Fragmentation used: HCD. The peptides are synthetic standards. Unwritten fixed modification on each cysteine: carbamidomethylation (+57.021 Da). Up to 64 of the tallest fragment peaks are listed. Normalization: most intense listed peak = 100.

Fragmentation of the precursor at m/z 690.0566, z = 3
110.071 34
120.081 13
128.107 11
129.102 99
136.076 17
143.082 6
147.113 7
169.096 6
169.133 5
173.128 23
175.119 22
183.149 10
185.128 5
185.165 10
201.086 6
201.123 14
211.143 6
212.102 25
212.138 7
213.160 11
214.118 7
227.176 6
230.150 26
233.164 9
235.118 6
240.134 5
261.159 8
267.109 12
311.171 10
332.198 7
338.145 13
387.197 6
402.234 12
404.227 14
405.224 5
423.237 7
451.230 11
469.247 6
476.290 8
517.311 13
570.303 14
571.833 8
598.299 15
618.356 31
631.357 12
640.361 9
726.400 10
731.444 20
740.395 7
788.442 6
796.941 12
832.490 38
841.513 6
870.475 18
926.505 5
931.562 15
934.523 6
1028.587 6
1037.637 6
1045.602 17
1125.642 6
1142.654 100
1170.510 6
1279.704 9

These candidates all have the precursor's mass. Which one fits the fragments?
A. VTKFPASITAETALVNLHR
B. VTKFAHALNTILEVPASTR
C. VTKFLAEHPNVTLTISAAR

C = VTKFLAEHPNVTLTISAAR. The number of matched b and y ions is 6 for A, 6 for B and 19 for C.

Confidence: 99%
Fragment matches:
110.071 imm(H)
120.081 imm(F)
143.082 int. AA
173.128 a2
175.119 y1
185.128 int. LA
201.086 int. AE
201.123 b2
212.102 int. PN
212.138 int. TK-H2O
214.118 int. NV
230.150 int. TK
233.164 int. FL-CO
235.118 int. HP
261.159 int. FL
267.109 int. EH
311.171 int. PNV
332.198 int. FLA
338.145 int. AEH
387.197 y4-NH3
404.227 y4
451.230 int. LAEH
476.290 b4
517.311 y5
571.833 y11 2+
618.356 y6
631.357 y12-H2O 2+
640.361 y12 2+
731.444 y7
740.395 y14 2+
796.941 y15 2+
832.490 y8
870.475 y16 2+
926.505 b8
931.562 y9
934.523 y17 2+
1028.587 y10-NH3
1045.602 y10
1125.642 y11-NH3
1142.654 y11
1279.704 y12